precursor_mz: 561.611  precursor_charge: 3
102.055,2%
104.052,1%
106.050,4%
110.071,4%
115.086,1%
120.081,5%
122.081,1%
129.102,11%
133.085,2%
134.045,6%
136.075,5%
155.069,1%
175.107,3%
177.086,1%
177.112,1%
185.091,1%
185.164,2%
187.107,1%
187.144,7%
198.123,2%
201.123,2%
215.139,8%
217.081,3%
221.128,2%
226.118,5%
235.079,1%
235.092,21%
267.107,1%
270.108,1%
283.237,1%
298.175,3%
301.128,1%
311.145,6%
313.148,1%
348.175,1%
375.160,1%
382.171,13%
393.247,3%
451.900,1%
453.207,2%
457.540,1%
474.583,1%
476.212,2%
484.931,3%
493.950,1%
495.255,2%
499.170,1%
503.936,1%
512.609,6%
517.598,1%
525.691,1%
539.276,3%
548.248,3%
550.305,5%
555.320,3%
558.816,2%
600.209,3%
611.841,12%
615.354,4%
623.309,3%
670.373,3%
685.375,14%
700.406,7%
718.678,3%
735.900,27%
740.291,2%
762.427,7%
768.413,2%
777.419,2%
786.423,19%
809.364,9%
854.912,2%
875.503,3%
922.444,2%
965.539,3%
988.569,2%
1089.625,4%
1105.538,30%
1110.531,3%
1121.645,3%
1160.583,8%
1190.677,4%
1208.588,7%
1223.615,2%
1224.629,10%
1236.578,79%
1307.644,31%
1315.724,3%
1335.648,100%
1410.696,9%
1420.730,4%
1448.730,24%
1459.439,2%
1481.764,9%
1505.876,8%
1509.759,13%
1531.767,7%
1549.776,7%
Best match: PQSYLIHEHMVITD
Confidence: 0.99
Mods: none; Theoretical neutral mass: 1681.8134 Da; Bond coverage: 8 of 13; From protein: Integral membrane protein 2B (ITM2B, Q3T0P7); Taxon: Bos taurus
Peak annotations:
Imm-E: 102.055
Imm-M: 104.052
Imm-H: 110.071
y1: 134.045
Imm-Y: 136.075
internal IT-CO: 187.144
a2: 198.123
internal IT: 215.139
y2-H2O: 217.081
b2: 226.118
y2: 235.092
internal HE: 267.107
b3: 313.148
y3: 348.175
b4: 476.212
b9: 1105.538
a10: 1208.588
b10: 1236.578
a11: 1307.644
b11: 1335.648
a12: 1420.730
b12: 1448.730
b13-H2O: 1531.767
b13: 1549.776

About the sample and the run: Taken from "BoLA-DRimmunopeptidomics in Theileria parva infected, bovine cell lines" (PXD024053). Sample organism: Bos taurus. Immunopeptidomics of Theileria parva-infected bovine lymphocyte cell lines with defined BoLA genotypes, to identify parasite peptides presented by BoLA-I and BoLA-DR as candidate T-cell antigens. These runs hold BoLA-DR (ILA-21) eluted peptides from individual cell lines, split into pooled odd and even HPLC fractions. Digestion: none; peptides measured without protease treatment.